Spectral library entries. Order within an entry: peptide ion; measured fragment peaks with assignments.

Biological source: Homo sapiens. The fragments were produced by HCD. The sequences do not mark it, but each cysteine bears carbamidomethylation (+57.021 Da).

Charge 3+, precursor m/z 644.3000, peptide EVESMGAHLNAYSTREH
102.056=17.5 a1
104.054=2.7 immonium M
110.072=21.2 immonium H
120.082=4.7
129.103=6.1
130.087=3.2
136.077=19.5 immonium Y
138.092=3.3
143.082=3.7
147.114=5.6
156.078=10.2 y1
156.103=5.4
171.077=5.1 internal ST-H2O
183.114=47.2
189.088=4.2 internal ST
199.073=7.1 internal ES-H2O
201.124=100.0 a2
211.109=21.3 b2-H2O
217.083=5.3 internal ES
223.157=3.3 internal HL-CO
229.119=22.4 b2
248.116=3.4
251.151=5.1 internal HL
266.126=9.2 internal GAH
293.114=3.5
316.152=2.5 internal VES
340.152=6.2 b3-H2O
362.206=4.2
379.211=3.4 internal GAHL
396.686=2.6 y6²⁺
399.189=2.6
409.174=7.2
427.185=6.7 b4-H2O
433.243=3.9
484.199=2.9
492.244=2.9
493.254=3.2
542.271=4.7 y4
545.770=3.1 y9²⁺
562.257=3.1
596.310=5.3
613.244=3.5
614.302=11.4 y10²⁺
615.314=3.1
629.304=18.7 y5
655.313=2.5
678.330=16.8 y12²⁺
718.839=2.7
726.334=3.6
743.850=9.4 y13²⁺
759.370=3.9
778.855=3.2 y14-NH3²⁺
783.360=3.0
787.367=17.9 y14²⁺
792.366=10.6 y6
840.385=3.6
842.883=9.4 y15-H2O²⁺
851.888=14.4 y15²⁺
863.404=9.2 y7
874.397=11.1
975.445=5.8
977.449=17.6 y8
1062.480=16.1
1090.533=10.2 y9
Match probability: 99%

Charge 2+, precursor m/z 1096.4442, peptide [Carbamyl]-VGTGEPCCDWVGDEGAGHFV
143.081=15.9 b1
159.077=10.2 internal GT
167.093=9.3 internal GH-CO
187.071=35.3 internal GE
195.087=20.8 internal GH
198.087=33.2
200.103=11.7 b2
230.096=26.7 internal PC-CO
257.140=8.7 internal HF-CO
258.090=44.9 internal PC
265.155=9.8 y2
275.117=8.7
285.135=16.3 internal HF
288.119=14.5 internal TGE
299.134=10.8
301.150=10.8 b3
317.146=16.4
323.147=10.5 internal GAGH
327.130=29.2
340.161=35.4 b4-H2O
342.156=14.1 internal GHF
345.140=25.0 internal GTGE
390.128=10.7
402.213=34.9 y3
418.121=26.6 internal PCC
424.196=10.3
426.198=17.9
436.096=13.6 internal CCD
459.234=20.7 y4
470.215=9.9
533.148=88.1 internal PCCD
550.175=9.1
561.263=8.9
587.294=27.6 y6
596.240=29.5
599.263=10.0
624.236=37.8
691.231=39.1
698.326=20.6 y7-H2O
707.271=11.0
716.336=33.1 y7
719.224=23.6 internal PCCDW
721.269=20.6
723.306=12.1
771.306=22.9
780.807=9.6
818.297=24.5 internal PCCDWV
831.369=12.1 y8
853.339=24.3 y15²⁺
870.374=25.4 y9-H2O
888.384=100.0 y9
909.392=10.1
987.453=46.3 y10
990.358=12.8
1069.581=13.4
1173.530=29.1 y11
1288.574=14.1
1431.610=9.5
1441.547=15.6
1448.582=24.4 y13
1449.609=10.6
1608.641=14.5
1687.680=11.7
1705.669=52.8 y15
Match probability: 99%

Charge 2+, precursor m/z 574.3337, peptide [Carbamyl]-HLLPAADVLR
120.081=1.2
129.103=1.7
153.077=19.1 a1
158.093=1.1 y1-NH3
169.097=1.7 internal PA
175.119=10.0 y1
178.134=1.2
181.072=39.4 b1
199.181=1.2
223.155=14.0
240.134=2.3 internal PAA
249.135=18.5
251.150=17.2
266.161=3.7 a2
271.177=1.6 y2-NH3
277.130=6.1
286.139=1.1 internal ADV
288.203=2.9 y2
294.156=54.9 b2
337.151=1.4
346.224=15.5
355.161=7.7 internal PAAD
362.219=15.3
364.234=4.8
371.216=2.2 y7²⁺
379.246=2.0 a3
387.272=17.6 y3
390.214=2.7
407.240=3.7 b3
426.234=2.3
454.229=5.1 internal PAADV
502.299=2.6 y4
539.319=1.9
553.334=1.6
567.312=2.3 internal PAADVL
644.373=3.5 y6
681.393=1.9
723.411=2.1 y7-H2O
724.399=5.1 y7-NH3
741.426=100.0 y7
775.414=1.0
836.500=2.0 y8-H2O
854.510=30.9 y8
904.454=1.0
967.595=14.2 y9
Match probability: 99%

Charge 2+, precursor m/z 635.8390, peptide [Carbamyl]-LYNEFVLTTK
120.081=6.2 immonium F
129.102=75.3 a1
130.086=6.2 y1-NH3
136.076=100.0 immonium Y
147.113=15.4 y1
157.097=26.1 b1
175.119=4.1
183.149=9.3
211.144=7.9
212.103=8.5
215.139=5.2 internal LT
216.098=3.6 internal NE-CO
219.150=3.8 internal FV-CO
226.083=4.2 internal NE-H2O
230.150=5.7 y2-H2O
233.092=3.8
244.093=14.7 internal NE
244.140=5.0
247.144=9.5 internal FV
248.161=21.0 y2
249.160=21.8
261.087=4.1
275.139=7.1
277.118=7.1 internal EF
277.155=7.8
278.114=18.7 internal YN
297.193=3.6
298.177=3.7
320.160=7.5 b2
324.228=8.2
325.187=8.9
331.198=4.0 y3-H2O
349.208=40.6 y3
374.135=4.7
376.188=5.4 internal EFV
390.129=6.6
391.162=29.2 internal NEF
391.196=4.6
407.156=19.3 internal YNE
432.256=6.8
438.272=3.9
444.281=8.3 y4-H2O
462.292=43.7 y4
473.205=4.5
490.229=15.1 internal NEFV
509.203=10.9
537.198=6.9
554.225=10.4 internal YNEF
561.361=19.4 y5
562.228=5.8
563.247=10.3 b4
626.275=5.5
648.330=4.8
690.423=4.1 y6-H2O
708.430=20.3 y6
719.368=13.3
819.465=5.7 y7-H2O
832.453=13.8
837.473=12.7 y7
934.491=7.3 y8-NH3
945.536=10.7
951.515=26.2 y8
1097.549=5.3 y9-NH3
1114.578=13.3 y9
Match probability: 99%

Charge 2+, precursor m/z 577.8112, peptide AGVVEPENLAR
129.066=1.2 b2
129.102=3.5
171.149=4.8 internal VV-CO
175.119=5.0 y1
183.077=1.1
183.113=9.6
199.144=2.5 internal VV
200.139=2.8 a3
201.123=5.9 internal VE-CO
209.092=1.2 internal EP-H2O
212.102=1.1
213.087=1.2
227.102=1.5 internal EP
228.134=33.3 b3
229.118=10.0 internal VE
246.156=3.2 y2
256.165=2.6 internal GVV
258.108=2.3
282.181=2.2
283.165=2.4
284.162=1.1
285.010=2.0
294.144=1.4
299.207=5.8 a4
300.157=1.9
311.171=8.2
312.152=3.2
327.201=3.9 b4
329.181=3.9
339.165=6.1 internal ENL-H2O
341.145=2.3 internal PEN
350.192=14.4 y6²⁺
355.069=4.2
357.176=8.5 internal ENL
359.239=1.3 y3
411.223=2.8
428.251=4.0
452.179=1.1
454.230=1.3 internal PENL
456.251=2.9
473.283=10.8 y4
565.257=1.7
602.324=3.8 y5
681.375=1.1
682.352=3.6
699.377=100.0 y6
810.407=6.7 y7-H2O
828.420=27.4 y7
927.488=18.1 y8
Match probability: 99%

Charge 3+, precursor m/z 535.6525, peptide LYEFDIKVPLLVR
120.081=20.6 immonium F
129.102=53.1
136.075=100.0 immonium Y
149.045=3.6
159.091=3.2
167.055=14.3
175.118=13.6 y1
183.149=6.3 internal PL-CO
188.070=23.7
194.115=37.1
201.123=5.1
205.097=11.2
208.130=3.7
211.144=3.4 internal PL
231.112=4.7
239.094=7.2
242.186=10.3 internal IK
249.123=5.2
249.159=71.6 a2
256.166=4.4
259.107=10.5
263.102=4.9 internal FD
265.118=11.1 internal YE-CO
274.186=4.6 y2
277.153=15.8 b2
281.050=5.6
293.112=19.4 internal YE
299.061=66.2
299.207=10.3 y5²⁺
324.227=4.4 internal PLL
341.253=4.9 internal IKV
344.975=3.6
359.027=7.8
374.133=17.2 internal EFD-H2O
387.271=8.1 y3
392.144=16.2 internal EFD
406.197=3.4 b3
412.790=3.7 y7²⁺
415.035=17.6
459.221=4.3
469.328=4.6 y8²⁺
500.353=8.4 y4
503.107=4.9
526.844=3.5 y9²⁺
551.259=4.0
555.206=8.3 internal YEFD
597.406=99.8 y5
600.378=10.6 y10²⁺
655.892=8.2 y11-H2O²⁺
664.899=13.7 y11²⁺
668.288=4.6 b5
696.474=38.5 y6
714.384=5.2
732.396=4.7
746.431=11.0 y12²⁺
746.930=11.1 y12²⁺ 13C
755.345=9.0
791.495=3.6
824.568=37.0 y7
840.441=4.1
868.425=4.9
937.653=9.2 y8
1052.680=9.0 y9
1199.746=3.7 y10
Match probability: 99%